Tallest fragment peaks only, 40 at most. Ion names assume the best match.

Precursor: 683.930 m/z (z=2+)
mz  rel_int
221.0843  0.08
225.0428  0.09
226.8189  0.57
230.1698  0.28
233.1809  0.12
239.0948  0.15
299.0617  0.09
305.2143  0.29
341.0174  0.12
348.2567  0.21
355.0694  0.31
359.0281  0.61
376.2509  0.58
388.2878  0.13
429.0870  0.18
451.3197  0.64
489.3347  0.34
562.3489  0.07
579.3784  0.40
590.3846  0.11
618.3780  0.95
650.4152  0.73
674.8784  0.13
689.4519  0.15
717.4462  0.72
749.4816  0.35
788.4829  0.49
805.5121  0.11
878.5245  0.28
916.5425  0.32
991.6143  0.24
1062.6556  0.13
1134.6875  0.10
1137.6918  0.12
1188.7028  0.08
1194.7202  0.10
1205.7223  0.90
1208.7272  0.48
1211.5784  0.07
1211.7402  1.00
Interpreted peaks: y1 +K[+304.2071] = 451.3197; y2 +Q = 579.3784; y3 +A = 650.4152; y4 +V = 749.4816; y5 +E = 878.5245; y6 +L = 991.6143; b1 +[+304.2071]-A = 376.2509; b2 +L = 489.3347; b3 +E = 618.3780; b4 +V = 717.4462; b5 +A = 788.4829; b6 +Q = 916.5425; y2-NH3 = 562.3489; a1 = 348.2567; a3 = 590.3846; a4 = 689.4519; intact tag = 305.2143
Peptide candidates:
#1 [+304.2071]-ALEVAQK[+304.2071] (confident, 99%)
PTMs: a TMTpro tag on the N-terminus and a TMTpro tag on K7; Calculated monoisotopic mass: 1365.8477 Da; Intensity explained: 54%; Bond coverage: 6 of 6; Protein match: Uncharacterized protein (Bd0075, Q6MRK3); Position in protein: 472-478; Taxon: Bdellovibrio bacteriovorus; Order not shown by the fragments: none

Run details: The sample derives from Bdellovibrio bacteriovorus HD100. Sample details: strain: HD100 and K-12 MG1655; material: cell pellet; genotype: wild type; medium: Ca/HEPES buffer. Digestion of the proteins employed trypsin. Acquired on Orbitrap Fusion Lumos.